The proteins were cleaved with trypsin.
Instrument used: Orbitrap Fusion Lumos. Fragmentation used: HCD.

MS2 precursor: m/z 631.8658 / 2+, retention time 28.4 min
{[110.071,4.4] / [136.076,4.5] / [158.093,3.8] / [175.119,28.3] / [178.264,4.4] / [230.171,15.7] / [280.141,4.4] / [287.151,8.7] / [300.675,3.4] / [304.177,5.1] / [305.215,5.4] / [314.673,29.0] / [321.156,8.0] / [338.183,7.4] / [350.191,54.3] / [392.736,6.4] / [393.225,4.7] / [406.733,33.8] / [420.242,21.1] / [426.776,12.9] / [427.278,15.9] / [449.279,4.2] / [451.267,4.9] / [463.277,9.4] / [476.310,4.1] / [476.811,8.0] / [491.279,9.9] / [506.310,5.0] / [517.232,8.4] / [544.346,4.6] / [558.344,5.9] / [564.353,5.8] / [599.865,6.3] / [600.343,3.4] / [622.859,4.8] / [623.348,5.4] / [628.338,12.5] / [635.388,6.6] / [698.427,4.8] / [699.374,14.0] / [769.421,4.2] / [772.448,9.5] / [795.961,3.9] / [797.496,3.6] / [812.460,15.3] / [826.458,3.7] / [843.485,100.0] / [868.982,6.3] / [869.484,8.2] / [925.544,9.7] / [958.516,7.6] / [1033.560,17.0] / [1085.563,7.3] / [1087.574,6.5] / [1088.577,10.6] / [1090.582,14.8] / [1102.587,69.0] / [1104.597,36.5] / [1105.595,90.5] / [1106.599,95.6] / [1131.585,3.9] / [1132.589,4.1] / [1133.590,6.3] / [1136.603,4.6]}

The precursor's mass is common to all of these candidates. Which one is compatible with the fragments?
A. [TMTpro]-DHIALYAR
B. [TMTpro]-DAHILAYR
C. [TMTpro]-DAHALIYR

Best fit: C

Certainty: 99%
Peak annotations: {"y1 +R": 175.119, "y2 +Y": 338.183, "y3 +I": 451.267, "y4 +L": 564.353, "y5 +A": 635.388, "y6 +H": 772.448, "y7 +A": 843.485, "b1 +[TMTpro]-D": 420.242, "b2 +A": 491.279, "b3 +H": 628.338, "b4 +A": 699.374, "b4^2+": 350.191, "b5 +L": 812.460, "b5^2+": 406.733, "b6 +I": 925.544, "b6^2+": 463.277, "y1-NH3": 158.093, "y2-NH3": 321.156, "y7-NH3": 826.458, "a3": 600.343, "prec-H2O^2+": 622.859, "prec-NH3^2+": 623.348, "int(AHA)": 280.141, "int(AHAL)": 393.225, "Imm-H": 110.071, "Imm-Y": 136.076, "intact tag": 305.215}